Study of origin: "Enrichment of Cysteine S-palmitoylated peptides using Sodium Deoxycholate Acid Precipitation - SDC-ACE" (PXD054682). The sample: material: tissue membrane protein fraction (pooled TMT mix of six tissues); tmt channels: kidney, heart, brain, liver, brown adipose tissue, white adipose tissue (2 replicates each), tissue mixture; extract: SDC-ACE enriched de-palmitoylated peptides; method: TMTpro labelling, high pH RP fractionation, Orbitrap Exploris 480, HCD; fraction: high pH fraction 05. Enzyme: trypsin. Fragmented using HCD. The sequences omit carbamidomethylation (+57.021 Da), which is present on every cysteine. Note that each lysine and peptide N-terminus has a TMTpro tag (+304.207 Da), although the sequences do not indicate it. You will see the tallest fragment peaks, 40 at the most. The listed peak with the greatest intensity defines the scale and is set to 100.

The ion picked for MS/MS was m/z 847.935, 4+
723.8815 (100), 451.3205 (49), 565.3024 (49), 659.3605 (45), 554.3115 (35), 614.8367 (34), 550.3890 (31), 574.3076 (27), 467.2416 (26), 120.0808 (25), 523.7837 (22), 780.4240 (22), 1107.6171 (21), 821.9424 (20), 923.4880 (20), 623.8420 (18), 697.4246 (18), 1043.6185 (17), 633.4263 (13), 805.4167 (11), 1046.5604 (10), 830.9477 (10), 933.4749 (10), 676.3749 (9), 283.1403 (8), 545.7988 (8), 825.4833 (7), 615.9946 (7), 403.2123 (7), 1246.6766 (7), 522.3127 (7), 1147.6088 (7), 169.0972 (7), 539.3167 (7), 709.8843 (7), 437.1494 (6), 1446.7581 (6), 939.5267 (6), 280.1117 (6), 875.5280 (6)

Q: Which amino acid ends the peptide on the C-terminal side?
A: K, that is, lysine.

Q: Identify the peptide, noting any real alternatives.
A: AYHEQLTVAEITNACFEPANQM[Oxidation]VK
Assignment confidence: confident

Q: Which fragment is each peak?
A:
| m/z | ion |
|---|---|
| 451.32 | y1 |
| 550.39 | y2 |
| 697.42 | y3 |
| 825.48 | y4 |
| 939.53 | y5 |
| 1107.62 | y7 |
| 554.31 | y7++ |
| 539.32 | b2 |
| 676.37 | b3 |
| 805.42 | b4 |
| 403.21 | b4++ |
| 933.47 | b5 |
| 467.24 | b5++ |
| 1046.56 | b6 |
| 523.78 | b6++ |
| 1147.61 | b7 |
| 574.31 | b7++ |
| 1246.68 | b8 |
| 623.84 | b8++ |
| 659.36 | b9++ |
| 1446.76 | b10 |
| 723.88 | b10++ |
| 780.42 | b11++ |
| 830.95 | b12++ |
| 923.49 | b14++ |
| 633.43 | y3-CH4SO |
| 875.53 | y5-CH4SO |
| 1043.62 | y7-CH4SO |
| 522.31 | y7-CH4SO++ |
| 545.80 | y7-NH3++ |
| 565.30 | b7-H2O++ |
| 614.84 | b8-H2O++ |
| 821.94 | b12-H2O++ |
| 169.10 | internal-PA |
| 283.14 | internal-PAN |
| 437.15 | internal-CFE |
| 120.08 | immonium F |

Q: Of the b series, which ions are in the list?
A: b2, b3, b4, b5, b6, b7, b8, b9, b10, b11, b12 and b14.